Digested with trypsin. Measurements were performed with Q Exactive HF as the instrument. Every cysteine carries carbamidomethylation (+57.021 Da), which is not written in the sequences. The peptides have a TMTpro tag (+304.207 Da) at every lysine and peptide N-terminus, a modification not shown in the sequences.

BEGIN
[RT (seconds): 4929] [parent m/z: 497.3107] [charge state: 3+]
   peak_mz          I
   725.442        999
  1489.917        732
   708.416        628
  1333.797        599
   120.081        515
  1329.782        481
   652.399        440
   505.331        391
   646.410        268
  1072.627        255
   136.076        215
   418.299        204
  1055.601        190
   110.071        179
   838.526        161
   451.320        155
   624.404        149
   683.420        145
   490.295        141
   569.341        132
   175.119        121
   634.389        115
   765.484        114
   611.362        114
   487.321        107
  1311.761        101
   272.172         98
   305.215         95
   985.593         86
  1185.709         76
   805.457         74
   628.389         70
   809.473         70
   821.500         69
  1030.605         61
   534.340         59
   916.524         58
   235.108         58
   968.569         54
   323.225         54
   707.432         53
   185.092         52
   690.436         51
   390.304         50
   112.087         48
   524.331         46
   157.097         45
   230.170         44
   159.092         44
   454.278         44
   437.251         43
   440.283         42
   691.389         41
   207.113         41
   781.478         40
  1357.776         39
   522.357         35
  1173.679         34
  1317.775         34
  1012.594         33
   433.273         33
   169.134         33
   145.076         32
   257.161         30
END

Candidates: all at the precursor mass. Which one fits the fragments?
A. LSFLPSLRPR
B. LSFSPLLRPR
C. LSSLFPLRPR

Chosen: A (LSFLPSLRPR). Matched b and y ions per candidate: 11 for A, 8 for B and 6 for C.

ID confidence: very high
Fragment ions:
112.087,R-NH3 immonium
120.081,F immonium
157.097,PS-CO internal
175.119,y1
185.092,PS internal
207.113,SF-CO internal
235.108,SF internal
272.172,y2
305.215,whole tag
390.304,a1
418.299,b1
454.278,PSLR internal
487.321,b2-H2O
505.331,b2
524.331,y4-NH3
611.362,y5-NH3
624.404,a3
628.389,y5
634.389,b3-H2O
652.399,b3
707.432,y6-H2O
708.416,y6-NH3
725.442,y6
765.484,b4
821.500,y7-NH3
838.526,y7
968.569,y8-NH3
985.593,y8
1055.601,y9-NH3
1072.627,y9
1489.917,p